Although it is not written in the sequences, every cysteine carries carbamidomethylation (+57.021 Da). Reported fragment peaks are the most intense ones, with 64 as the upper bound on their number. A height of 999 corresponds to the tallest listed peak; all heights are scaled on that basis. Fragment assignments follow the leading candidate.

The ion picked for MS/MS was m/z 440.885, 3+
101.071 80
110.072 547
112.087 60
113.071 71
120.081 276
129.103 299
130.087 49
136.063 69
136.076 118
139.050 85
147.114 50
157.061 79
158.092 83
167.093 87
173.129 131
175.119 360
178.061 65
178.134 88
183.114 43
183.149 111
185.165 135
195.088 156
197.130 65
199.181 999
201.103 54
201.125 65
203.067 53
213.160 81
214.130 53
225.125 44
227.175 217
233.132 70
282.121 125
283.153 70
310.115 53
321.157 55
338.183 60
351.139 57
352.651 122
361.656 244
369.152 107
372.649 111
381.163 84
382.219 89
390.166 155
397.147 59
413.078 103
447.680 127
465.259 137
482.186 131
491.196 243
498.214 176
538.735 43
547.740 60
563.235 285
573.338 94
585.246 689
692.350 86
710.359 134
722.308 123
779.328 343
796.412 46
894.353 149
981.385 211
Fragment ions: y1 +R 175.119 | y2 +Y 338.183 | y3 +C 498.214 | y4 +S 585.246 | y5 +H 722.308 | y5^2+ 361.656 | y6 +G 779.328 | y6^2+ 390.166 | y7 +D 894.353 | y7^2+ 447.680 | y8 +S 981.385 | y8^2+ 491.196 | y9^2+ +L 547.740 | b2 +LL 227.175 | y1-NH3 158.092 | y2-NH3 321.157 | y5-H2O^2+ 352.651 | y6-H2O^2+ 381.163 | y8-H2O^2+ 482.186 | y9-H2O^2+ 538.735 | a2 199.181 | int GH-CO 167.093 | int LS-CO 173.129 | int LS-H2O 183.114 | int GH 195.088 | int LS 201.125 | int SD 203.067 | int GHS 282.121 | int DGH 310.115 | int SDGH 397.147 | H immonium 110.072 | R-NH3 immonium 112.087 | Y immonium 136.076
Suggested sequence: LLLSDGHSCYR, probability 0.99
Theoretical neutral mass: 1319.6292 Da
Share of listed intensity explained: 66%
Taxon: Neurospora crassa

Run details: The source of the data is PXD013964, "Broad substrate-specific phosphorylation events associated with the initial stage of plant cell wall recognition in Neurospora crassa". Sample from Neurospora crassa. Experimental condition: strain: FGSC 2489; genotype: wild type; medium: Vogel's salts, pre-grown on 2% sucrose; treatment: D-glucose; dose: 2 mM; time: 2 minute; extract: IMAC phosphopeptide enrichment. Enzyme used for proteolysis: trypsin. The instrument used was Q Exactive.